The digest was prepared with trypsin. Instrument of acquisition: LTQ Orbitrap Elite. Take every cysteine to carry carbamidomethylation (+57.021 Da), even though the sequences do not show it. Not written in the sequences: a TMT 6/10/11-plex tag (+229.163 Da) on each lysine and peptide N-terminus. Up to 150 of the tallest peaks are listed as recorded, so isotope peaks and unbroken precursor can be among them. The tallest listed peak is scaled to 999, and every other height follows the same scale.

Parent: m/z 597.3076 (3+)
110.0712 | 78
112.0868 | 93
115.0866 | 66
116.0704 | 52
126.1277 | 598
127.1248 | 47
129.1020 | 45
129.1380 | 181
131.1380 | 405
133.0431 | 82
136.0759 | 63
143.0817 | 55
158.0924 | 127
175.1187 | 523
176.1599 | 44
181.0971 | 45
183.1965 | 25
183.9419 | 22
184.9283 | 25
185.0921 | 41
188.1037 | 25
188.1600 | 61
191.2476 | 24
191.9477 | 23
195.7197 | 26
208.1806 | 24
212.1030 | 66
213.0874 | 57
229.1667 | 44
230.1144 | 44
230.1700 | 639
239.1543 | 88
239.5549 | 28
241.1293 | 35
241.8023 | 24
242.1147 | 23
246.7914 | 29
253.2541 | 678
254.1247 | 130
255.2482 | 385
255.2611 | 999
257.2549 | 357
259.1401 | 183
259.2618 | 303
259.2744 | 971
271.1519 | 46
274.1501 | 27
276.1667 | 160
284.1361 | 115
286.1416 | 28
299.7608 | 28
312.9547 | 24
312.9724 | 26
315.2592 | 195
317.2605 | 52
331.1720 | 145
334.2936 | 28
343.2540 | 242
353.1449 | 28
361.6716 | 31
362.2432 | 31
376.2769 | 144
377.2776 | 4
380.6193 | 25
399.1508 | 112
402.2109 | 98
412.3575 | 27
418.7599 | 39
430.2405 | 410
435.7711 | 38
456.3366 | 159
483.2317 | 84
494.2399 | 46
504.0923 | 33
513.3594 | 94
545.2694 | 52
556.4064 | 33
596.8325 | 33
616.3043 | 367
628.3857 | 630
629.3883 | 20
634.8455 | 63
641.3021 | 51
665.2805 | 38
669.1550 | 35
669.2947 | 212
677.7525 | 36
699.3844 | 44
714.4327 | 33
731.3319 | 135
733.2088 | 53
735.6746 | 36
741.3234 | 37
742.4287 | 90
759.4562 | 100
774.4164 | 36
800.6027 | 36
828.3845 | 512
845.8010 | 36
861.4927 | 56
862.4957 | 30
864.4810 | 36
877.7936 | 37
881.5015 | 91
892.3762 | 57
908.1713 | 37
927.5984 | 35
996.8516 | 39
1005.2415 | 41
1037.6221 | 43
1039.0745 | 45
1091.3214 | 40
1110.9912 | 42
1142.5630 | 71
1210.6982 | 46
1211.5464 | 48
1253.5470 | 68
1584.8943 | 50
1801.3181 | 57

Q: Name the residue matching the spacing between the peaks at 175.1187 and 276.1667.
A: The gap equals 101.0480 and corresponds to threonine (T), which has a residue mass of 101.0477.

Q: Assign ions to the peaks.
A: {"175.12": "y1", "276.17": "y2", "212.10": "y3 2+", "494.24": "y4", "892.38": "y8", "343.25": "b1", "456.34": "b2", "513.36": "b3", "628.39": "b4", "742.43": "b5", "158.09": "y1-NH3", "259.14": "y2-NH3", "430.24": "y4-CH4SO", "545.27": "y5-CH4SO", "616.30": "y6-CH4SO", "731.33": "y7-CH4SO", "828.38": "y8-CH4SO", "881.50": "b6-NH3", "315.26": "a1", "714.43": "a5", "286.14": "int LGD", "399.15": "int PDAD", "483.23": "int DNRP", "112.09": "immonium R-NH3", "230.17": "intact tag", "126.13": "reporter ion", "127.12": "reporter ion", "129.14": "reporter ion", "131.14": "reporter ion", "629.39": "b4 isotope"}

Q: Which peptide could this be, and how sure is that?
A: LLGDNRPDADAM[Oxidation]TR 99%

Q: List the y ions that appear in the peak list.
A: y1, y2, y3, y4 and y8.

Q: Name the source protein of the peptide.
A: Uncharacterized protein (MGAL_10B086790, A0A8B6C5U0), residues 69 to 82; it is shared, with other genes numbering 1.

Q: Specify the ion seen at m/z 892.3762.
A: m/z 892.3762 is identified as y8, representing the last 8 residues (PDADAMTR), charge 1+.

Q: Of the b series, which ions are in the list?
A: b1, b2, b3, b4 and b5.